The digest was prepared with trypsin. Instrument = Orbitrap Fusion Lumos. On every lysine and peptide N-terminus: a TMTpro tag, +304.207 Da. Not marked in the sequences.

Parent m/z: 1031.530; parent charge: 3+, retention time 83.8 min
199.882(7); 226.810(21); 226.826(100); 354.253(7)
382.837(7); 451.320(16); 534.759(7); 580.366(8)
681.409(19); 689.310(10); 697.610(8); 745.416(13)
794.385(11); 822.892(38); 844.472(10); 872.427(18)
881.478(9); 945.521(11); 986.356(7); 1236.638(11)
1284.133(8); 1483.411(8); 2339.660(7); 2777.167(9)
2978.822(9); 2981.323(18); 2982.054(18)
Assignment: unknown
Precursor neutral mass: 3091.568 Da